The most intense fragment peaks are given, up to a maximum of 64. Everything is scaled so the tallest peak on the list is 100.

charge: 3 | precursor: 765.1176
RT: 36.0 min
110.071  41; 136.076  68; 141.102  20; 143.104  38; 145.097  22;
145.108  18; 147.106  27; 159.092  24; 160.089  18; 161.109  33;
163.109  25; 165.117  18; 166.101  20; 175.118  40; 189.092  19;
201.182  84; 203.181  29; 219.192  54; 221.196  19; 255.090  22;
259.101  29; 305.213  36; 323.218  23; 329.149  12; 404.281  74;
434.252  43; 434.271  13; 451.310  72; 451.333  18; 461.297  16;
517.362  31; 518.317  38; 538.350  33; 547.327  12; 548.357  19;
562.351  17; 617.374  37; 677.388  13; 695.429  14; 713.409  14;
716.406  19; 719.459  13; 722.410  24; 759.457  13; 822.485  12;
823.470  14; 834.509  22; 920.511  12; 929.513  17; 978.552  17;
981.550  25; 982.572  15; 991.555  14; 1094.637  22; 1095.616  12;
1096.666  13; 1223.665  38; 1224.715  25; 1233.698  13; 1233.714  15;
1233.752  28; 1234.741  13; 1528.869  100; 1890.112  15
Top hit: [+304.2054]-VLLTLTDGPEK[+304.2054]PFVR
Conf.: 85%
Alternatives: another sequence or form, probability 15%
Molecular formula: C92[13C]14H177N25[15N]2O28 | Theoretical neutral mass: 2292.3667 Da | Mass error: -15.6 ppm | Share of listed intensity explained: 19% | Cleavages seen: 5 of 14 | Neutral mass: 2292.331 Da
What each peak is:
110.071  41 ?; 136.076  68 ?; 141.102  20 ?; 143.104  38 ?; 145.097  22 ?;
145.108  18 ?; 147.106  27 ?; 159.092  24 ?; 160.089  18 ?; 161.109  33 ?;
163.109  25 ?; 165.117  18 ?; 166.101  20 ?; 175.118  40 y1; 189.092  19 ?;
201.182  84 ?; 203.181  29 ?; 219.192  54 ?; 221.196  19 ?; 255.090  22 ?;
259.101  29 ?; 305.213  36 intact tag; 323.218  23 ?; 329.149  12 ?; 404.281  74 b1;
434.252  43 ?; 434.271  13 ?; 451.310  72 ?; 451.333  18 ?; 461.297  16 ?;
517.362  31 b2; 518.317  38 y4; 538.350  33 ?; 547.327  12 ?; 548.357  19 ?;
562.351  17 ?; 617.374  37 y8^2+; 677.388  13 ?; 695.429  14 ?; 713.409  14 ?;
716.406  19 y10-18^2+; 719.459  13 ?; 722.410  24 ?; 759.457  13 p-17^3+; 822.485  12 ?;
823.470  14 y12-18^2+; 834.509  22 ?; 920.511  12 ?; 929.513  17 ?; 978.552  17 ?;
981.550  25 ?; 982.572  15 ?; 991.555  14 ?; 1094.637  22 ?; 1095.616  12 ?;
1096.666  13 ?; 1223.665  38 ?; 1224.715  25 ?; 1233.698  13 ?; 1233.714  15 y8;
1233.752  28 ?; 1234.741  13 ?; 1528.869  100 ?; 1890.112  15 y14

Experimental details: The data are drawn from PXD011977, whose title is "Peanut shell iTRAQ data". This one is from Arachis hypogaea. Conditions of this sample: run type: fraction series; material: shell; extract: high-pH reversed-phase peptide fraction; itraq channels: mixed treatment conditions. The proteins had been digested by trypsin. The mass spectrometer used for acquisition was TripleTOF 5600.